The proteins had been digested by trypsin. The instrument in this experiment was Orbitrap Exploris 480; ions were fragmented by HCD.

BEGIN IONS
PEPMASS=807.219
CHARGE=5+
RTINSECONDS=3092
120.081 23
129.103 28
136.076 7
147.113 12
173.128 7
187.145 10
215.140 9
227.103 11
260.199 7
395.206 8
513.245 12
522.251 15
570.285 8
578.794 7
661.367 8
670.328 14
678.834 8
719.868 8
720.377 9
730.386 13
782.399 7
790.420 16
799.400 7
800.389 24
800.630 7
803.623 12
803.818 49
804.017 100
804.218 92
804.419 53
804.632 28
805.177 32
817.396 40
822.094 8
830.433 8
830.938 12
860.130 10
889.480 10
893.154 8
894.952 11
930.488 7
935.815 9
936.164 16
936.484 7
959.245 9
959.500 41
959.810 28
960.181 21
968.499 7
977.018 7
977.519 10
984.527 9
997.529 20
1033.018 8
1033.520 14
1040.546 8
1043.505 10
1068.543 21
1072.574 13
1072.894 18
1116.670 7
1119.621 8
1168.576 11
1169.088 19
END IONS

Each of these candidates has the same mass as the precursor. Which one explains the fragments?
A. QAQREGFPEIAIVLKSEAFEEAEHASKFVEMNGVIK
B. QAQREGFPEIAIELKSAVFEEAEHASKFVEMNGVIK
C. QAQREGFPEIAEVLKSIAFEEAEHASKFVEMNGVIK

Best fit: C
Matched fragment ions of the b and y series: 20 for A, 18 for B and 22 for C.

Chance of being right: 0.99
Matched peaks: 120.081 immonium F; 129.103 y1-H2O; 147.113 y1; 260.199 y2; 513.245 b9-H2O^2+; 522.251 b9^2+; 570.285 b10-NH3^2+; 578.794 b10^2+; 661.367 y6; 670.328 b6; 678.834 b12^2+; 730.386 y13^2+; 790.420 y7; 799.400 b7-H2O; 803.623 precursor-H2O^5+; 803.818 precursor-NH3^5+; 804.017 precursor-NH3^5+ M+1; 804.218 precursor-NH3^5+ M+2; 804.419 precursor-NH3^5+ M+3; 817.396 b7; 822.094 y22^3+; 830.433 y15^2+; 830.938 y15^2+ M+1; 889.480 y8; 894.952 y16^2+; 935.815 y25^3+; 959.500 y26^3+; 984.527 b18^2+; 1033.018 y18^2+; 1033.520 y18^2+ M+1; 1043.505 b9; 1068.543 y19^2+; 1072.574 y29^3+; 1168.576 y21^2+